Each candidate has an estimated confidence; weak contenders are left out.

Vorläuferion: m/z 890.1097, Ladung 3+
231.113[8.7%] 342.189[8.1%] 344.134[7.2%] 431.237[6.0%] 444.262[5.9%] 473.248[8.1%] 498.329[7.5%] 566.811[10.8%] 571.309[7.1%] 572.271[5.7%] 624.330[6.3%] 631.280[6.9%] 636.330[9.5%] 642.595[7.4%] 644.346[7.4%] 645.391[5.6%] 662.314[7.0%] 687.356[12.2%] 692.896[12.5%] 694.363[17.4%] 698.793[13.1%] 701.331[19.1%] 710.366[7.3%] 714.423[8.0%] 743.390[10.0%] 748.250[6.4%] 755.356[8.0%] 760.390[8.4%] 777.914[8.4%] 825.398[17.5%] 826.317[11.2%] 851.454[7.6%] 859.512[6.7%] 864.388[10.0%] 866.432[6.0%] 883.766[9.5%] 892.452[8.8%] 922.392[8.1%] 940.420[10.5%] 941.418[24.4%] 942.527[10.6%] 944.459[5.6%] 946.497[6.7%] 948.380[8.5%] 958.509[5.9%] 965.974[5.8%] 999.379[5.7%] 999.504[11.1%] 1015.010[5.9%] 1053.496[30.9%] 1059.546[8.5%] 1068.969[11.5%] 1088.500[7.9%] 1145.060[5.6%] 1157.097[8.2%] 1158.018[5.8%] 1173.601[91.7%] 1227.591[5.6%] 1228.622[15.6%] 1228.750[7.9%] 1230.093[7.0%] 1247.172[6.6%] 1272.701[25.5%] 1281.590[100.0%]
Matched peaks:
ion	m/z
y11	1281.59
y9	1053.50
b12	1272.70
y7	825.40
b13^2+	694.36
y8	940.42
y8-H2O	922.39
y13^2+	755.36
y6	710.37
b11-H2O^2+	571.31
internal-PPVH	431.24
y22^2+	1227.59
Proposed sequence: TLPPVHLVAC(cam)ALDPMLDDSVMFAR
Confidence: strong
PTMs: carbamidomethylation on C10
Elemental formula: C118H190N30O34S3
Calculated mass: 2667.3223 Da
Precursor mass error: -5.6 ppm
Share of listed intensity explained: 31%
Backbone bonds with an ion: 8 of 23
From protein: Hormone-sensitive lipase (Lipe, P54310)
Residues: 682-705
Taxon: Mus musculus
Measured neutral mass: 2667.307 Da

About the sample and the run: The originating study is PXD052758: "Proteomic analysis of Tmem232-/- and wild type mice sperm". organism=Mus musculus. Sample conditions: material: sperm from caudal epididymis; time: 8 weeks old; multiplexed genotypes: Tmem232 knockout and wild type. The protease here was trypsin. Instrument: timsTOF Pro. Processing: isotope clusters collapsed and converted to charge 1; other peaks left as measured.